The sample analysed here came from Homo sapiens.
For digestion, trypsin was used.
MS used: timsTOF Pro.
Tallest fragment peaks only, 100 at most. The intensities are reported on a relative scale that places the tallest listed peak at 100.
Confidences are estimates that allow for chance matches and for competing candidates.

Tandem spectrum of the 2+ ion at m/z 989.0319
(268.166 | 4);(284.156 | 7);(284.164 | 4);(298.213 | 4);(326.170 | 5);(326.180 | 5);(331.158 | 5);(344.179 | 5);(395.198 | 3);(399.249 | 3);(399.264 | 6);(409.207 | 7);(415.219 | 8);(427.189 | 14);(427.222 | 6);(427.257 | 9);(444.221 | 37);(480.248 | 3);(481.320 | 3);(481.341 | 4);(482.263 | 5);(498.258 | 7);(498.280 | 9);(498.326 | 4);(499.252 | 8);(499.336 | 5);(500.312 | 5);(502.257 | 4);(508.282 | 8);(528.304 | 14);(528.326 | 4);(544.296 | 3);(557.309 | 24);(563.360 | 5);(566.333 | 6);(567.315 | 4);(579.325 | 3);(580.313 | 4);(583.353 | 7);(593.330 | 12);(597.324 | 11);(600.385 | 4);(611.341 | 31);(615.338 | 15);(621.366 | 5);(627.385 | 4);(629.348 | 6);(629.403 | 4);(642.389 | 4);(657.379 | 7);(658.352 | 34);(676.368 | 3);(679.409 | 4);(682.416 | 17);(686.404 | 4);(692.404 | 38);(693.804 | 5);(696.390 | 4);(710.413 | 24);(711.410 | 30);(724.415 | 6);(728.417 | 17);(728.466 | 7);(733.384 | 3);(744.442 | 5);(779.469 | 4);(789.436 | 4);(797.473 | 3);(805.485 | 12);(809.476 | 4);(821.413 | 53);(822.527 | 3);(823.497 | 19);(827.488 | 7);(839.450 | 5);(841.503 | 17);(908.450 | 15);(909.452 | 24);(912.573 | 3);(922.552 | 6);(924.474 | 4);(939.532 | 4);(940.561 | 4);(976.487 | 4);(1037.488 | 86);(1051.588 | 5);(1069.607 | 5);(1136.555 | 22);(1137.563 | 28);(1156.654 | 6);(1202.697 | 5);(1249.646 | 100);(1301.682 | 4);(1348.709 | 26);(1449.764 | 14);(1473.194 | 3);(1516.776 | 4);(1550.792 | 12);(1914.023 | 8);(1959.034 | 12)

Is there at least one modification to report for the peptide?
No.

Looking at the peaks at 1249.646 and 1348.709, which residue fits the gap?
Here the gap is 99.063, a match for valine (V) with its residue mass of 99.068.

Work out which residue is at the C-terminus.
That is arginine (R).

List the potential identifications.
{"LALETTVLVESYTLPDGR": "99%"}

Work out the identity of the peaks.
444.221 y(4) | 557.309 y(5) | 658.352 y(6) | 821.413 y(7) | 908.450 y(8) | 1037.488 y(9) | 1136.555 y(10) | 1249.646 y(11) | 1348.709 y(12) | 1449.764 y(13) | 1550.792 y(14) | 298.213 b(3) | 427.257 b(4) | 528.304 b(5) | 629.348 b(6) | 728.417 b(7) | 841.503 b(8) | 940.561 b(9) | 1069.607 b(10) | 1156.654 b(11) | 427.189 y(4)-17 | 611.341 b(6)-18 | 710.413 b(7)-18 | 823.497 b(8)-18 | 922.552 b(9)-18 | 1051.588 b(10)-18 | 1301.682 b(12)-18 | 912.573 a(9) | 326.170 LPD internal | 344.179 LET internal | 415.219 ALET internal | 427.222 TLPD internal | 1137.563 y(10) M+1

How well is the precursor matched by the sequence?
With a calculated m/z of 989.0306, the error comes to +1.3 ppm.